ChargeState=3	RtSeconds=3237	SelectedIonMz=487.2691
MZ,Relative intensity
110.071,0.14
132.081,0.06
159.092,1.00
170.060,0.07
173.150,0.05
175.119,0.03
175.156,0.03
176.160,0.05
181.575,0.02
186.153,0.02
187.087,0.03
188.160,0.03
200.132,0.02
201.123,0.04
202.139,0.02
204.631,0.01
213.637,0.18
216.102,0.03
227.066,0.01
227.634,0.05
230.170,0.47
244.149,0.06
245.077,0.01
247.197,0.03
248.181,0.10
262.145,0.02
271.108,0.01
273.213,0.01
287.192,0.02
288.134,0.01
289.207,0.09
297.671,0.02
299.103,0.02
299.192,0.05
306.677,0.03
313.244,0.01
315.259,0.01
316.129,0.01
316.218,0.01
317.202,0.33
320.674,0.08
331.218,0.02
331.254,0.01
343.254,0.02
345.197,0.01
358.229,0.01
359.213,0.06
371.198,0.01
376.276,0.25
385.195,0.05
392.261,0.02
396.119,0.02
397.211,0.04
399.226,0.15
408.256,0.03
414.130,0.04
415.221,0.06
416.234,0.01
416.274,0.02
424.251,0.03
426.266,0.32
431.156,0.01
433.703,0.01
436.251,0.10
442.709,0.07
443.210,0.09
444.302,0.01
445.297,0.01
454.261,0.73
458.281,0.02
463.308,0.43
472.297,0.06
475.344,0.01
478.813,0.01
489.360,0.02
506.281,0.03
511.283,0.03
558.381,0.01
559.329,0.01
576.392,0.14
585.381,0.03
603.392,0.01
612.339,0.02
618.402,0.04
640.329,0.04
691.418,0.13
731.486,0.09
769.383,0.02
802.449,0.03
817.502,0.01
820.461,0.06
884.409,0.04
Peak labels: 376.28 = y1 +K(+229.16); 463.31 = y2 +S; 576.39 = y3 +L; 691.42 = y4 +D; 820.46 = y5 +E; 317.20 = b1 +(+229.16)-S; 454.26 = b2 +H; 227.63 = b2++; 320.67 = b3++ +W; 769.38 = b4 +E; 385.20 = b4++; 884.41 = b5 +D; 442.71 = b5++; 445.30 = y2-H2O; 558.38 = y3-H2O; 802.45 = y5-H2O; 436.25 = b2-H2O; 433.70 = b5-H2O++; 289.21 = a1; 426.27 = a2; 612.34 = a3; 201.12 = internal LS; 227.07 = internal ED-H2O; 245.08 = internal ED; 288.13 = internal WE-CO; 316.13 = internal WE; 431.16 = internal WED; 110.07 = imm H; 159.09 = imm W; 230.17 = tag ion
Peptide candidates:
#1 (+229.16)-SHWEDLSK(+229.16), 0.99
Calculated mass: 1458.7873 Da
Mass error: -1.2 ppm
Matched intensity: 69%
Protein: Microtubule-actin cross-linking factor 1, isoforms 1/2/3/4 (Macf1, Q9QXZ0)
Position in protein: 4846-4853
Taxon: Mus musculus
Stretches of unproven order: none

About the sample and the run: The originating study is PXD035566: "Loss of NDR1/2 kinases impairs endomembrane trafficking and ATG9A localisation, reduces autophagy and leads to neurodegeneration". Sample origin: Mus musculus. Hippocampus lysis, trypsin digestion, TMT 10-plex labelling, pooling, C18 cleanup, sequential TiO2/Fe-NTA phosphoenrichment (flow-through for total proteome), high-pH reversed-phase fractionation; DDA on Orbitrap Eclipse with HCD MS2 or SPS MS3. Recorded for this sample: strain: C57BL/6J background; material: hippocampus; time: postnatal day 20; extract: total proteome (phospho-enrichment flow-through), high-pH reversed-phase fraction; tmt mix: 5 control and 5 Ndr1/2 double knockout hippocampi; fraction: high-pH fraction 4. Cleaved with trypsin. Which instrument and fragmentation? Orbitrap Eclipse and HCD.